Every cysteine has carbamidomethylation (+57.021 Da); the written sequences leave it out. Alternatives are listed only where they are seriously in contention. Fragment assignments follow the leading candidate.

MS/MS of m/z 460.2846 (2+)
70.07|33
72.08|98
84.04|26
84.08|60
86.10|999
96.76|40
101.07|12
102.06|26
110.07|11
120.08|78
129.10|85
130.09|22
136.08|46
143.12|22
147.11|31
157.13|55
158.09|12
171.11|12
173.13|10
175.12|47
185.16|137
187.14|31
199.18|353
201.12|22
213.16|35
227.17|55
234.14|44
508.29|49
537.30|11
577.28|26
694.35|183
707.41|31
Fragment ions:
147.11,y1
537.30,y5
707.41,y7
213.16,b2
129.10,y1-H2O
130.09,y1-NH3
185.16,a2
143.12,internal VA-CO
171.11,internal VA
72.08,imm V
84.08,imm K-NH3
86.10,imm L/I
136.08,imm Y
What it could be:
- LVAVGYGIK (very likely, 90%)
Mods: none
Molecular formula: C44H74N10O11
Calculated monoisotopic mass: 918.5539 Da
Share of listed intensity explained: 59%
Cleavages seen: 3 of 8
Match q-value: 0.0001
Protein match: Translation elongation factor EF1B beta/delta subunit guanine nucleotide exchange domain-containing protein (TRIADDRAFT_38008, B3S2B9)
Measured neutral mass: 918.555 Da
Order not fixed by the main ion series: L1-V2, A3-V4, G5-I8

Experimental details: Source organism: Trichoplax sp. H2. The protease used was trypsin. MS2 spectra: HCD, acquired on Q Exactive.